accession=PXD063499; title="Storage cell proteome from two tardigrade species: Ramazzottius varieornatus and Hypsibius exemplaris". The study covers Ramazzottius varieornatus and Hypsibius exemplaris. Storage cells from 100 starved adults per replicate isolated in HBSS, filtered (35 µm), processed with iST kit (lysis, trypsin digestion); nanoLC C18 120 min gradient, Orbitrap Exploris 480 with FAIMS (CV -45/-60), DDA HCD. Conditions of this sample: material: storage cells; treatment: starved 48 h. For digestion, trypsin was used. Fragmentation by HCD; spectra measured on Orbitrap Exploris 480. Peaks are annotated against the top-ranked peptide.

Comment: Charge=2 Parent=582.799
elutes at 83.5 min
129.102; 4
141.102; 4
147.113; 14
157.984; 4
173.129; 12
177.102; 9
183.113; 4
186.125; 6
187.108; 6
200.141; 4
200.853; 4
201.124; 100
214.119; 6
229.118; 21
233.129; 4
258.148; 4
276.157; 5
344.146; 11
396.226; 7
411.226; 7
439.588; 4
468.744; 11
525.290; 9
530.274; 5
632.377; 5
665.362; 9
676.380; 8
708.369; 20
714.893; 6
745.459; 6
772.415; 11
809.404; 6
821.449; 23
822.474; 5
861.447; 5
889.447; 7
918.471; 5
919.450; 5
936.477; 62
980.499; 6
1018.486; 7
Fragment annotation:
- y1, 147.113
- y2, 276.157
- y5, 708.369
- y6, 821.449
- y6++, 411.226
- y7, 936.477
- y7++, 468.744
- y8++, 525.290
- b2, 229.118
- b3, 344.146
- b7, 889.447
- b8, 1018.486
- y1-H2O, 129.102
- y2-H2O, 258.148
- y7-H2O, 918.471
- y7-NH3, 919.450
- a2, 201.124
- a7, 861.447
Peptide matches:
  DIDLFREEK (confidence 0.99)
Modified residues: none; Calculated monoisotopic mass: 1163.5823 Da; Protein match: serine--tRNA ligase (RvY_18609-1, A0A1D1WBH1); Protein's organism: Ramazzottius varieornatus